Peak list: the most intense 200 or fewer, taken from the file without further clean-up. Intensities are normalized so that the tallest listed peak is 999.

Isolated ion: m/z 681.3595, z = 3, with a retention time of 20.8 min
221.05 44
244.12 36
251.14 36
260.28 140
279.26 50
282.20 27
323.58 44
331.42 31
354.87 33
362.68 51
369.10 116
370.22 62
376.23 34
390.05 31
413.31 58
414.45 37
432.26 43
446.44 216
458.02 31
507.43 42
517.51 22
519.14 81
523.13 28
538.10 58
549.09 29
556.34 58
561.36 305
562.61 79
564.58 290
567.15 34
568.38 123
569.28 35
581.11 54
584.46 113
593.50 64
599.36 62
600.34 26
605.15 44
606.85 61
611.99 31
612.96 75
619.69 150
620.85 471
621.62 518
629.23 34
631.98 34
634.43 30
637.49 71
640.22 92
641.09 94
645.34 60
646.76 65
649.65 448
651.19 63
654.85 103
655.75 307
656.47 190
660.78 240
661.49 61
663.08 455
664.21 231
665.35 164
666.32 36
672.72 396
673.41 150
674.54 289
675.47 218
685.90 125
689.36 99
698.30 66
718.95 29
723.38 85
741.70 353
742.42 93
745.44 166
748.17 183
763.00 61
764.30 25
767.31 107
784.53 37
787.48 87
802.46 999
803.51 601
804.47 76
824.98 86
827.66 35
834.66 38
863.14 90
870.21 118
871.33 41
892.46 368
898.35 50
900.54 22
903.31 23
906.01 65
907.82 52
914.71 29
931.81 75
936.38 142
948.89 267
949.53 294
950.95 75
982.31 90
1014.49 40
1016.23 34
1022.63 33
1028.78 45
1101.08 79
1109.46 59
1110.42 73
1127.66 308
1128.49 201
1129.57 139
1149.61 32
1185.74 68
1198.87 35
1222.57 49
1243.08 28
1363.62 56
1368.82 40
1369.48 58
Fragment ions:
260.28,y2
331.42,y3
446.44,y4
561.36,y5
674.54,y6
745.44,y7
802.46,y8
1028.78,y10
599.36,b6
1014.49,b10
1127.66,b11
564.58,b11++
620.85,b12++
649.65,b13++
1368.82,b14
741.70,b15++
948.89,b19++
863.14,y17-H2O++
656.47,y6-H2O or y13-H2O++
600.34,b6 isotope
803.51,y8 isotope
1128.49,b11 isotope
Candidate: VSIGLENADDLIGALDDALK
Assignment confidence: almost certain
Alternative assignments: none found
Modified residues: none; Chemical formula: C88H148N22O33; Mass error: -0.6 ppm; Intensity explained: 39%; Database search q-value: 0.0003; Observed mass: 2041.057 Da

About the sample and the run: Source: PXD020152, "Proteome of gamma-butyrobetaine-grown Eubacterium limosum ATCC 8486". Sample origin: Eubacterium limosum. The sample: strain: ATCC 8486; genome: CP019962.1; material: cells; treatment: gamma-butyrobetaine as growth substrate; dose: 50 mM; medium: defined anaerobic low salt medium. Peptides were produced with trypsin as the protease. Mass spectrometer: Orbitrap Fusion. Fragments were measured at unit resolution, so match them within 0.5 m/z.